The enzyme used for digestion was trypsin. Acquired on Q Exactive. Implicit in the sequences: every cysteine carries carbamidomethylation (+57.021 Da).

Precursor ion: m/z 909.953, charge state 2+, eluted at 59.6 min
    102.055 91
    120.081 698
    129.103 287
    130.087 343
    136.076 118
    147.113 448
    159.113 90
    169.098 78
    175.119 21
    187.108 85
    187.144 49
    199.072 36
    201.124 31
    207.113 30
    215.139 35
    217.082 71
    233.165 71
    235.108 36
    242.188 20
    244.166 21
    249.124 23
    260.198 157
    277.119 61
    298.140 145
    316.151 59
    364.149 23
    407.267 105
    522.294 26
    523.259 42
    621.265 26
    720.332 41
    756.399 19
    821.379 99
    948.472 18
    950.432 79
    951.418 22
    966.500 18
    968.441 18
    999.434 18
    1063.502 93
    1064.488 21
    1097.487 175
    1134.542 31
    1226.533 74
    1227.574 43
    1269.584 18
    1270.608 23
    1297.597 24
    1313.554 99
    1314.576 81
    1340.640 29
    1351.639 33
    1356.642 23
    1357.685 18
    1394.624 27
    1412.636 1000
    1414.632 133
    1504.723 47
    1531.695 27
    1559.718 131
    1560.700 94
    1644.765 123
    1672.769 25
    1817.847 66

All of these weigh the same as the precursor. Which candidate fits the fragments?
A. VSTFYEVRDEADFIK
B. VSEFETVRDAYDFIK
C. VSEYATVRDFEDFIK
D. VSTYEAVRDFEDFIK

Chosen: B (VSEFETVRDAYDFIK). Number of matched b and y ions: 9 for A, 14 for B, 10 for C and 9 for D.

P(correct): 99%
Ions assigned: 102.055 is imm E, 120.081 is imm F, 129.103 is y1-H2O, 130.087 is y1-NH3, 136.076 is imm Y, 147.113 is y1, 159.113 is a2, 169.098 is b2-H2O, 187.108 is b2, 199.072 is internal SE-H2O, 201.124 is internal TV, 207.113 is internal AY-CO, 217.082 is internal SE, 235.108 is internal AY, 242.188 is y2-H2O, 249.124 is internal EF-CO, 260.198 is y2, 277.119 is internal EF, 298.140 is b3-H2O, 316.151 is b3, 364.149 is internal SEF, 407.267 is y3, 522.294 is y4, 523.259 is b9-H2O 2+, 756.399 is y6, 948.472 is b8, 1063.502 is b9, 1134.542 is b10, 1297.597 is b11, 1394.624 is b12-H2O, 1412.636 is b12, 1559.718 is b13, 1672.769 is b14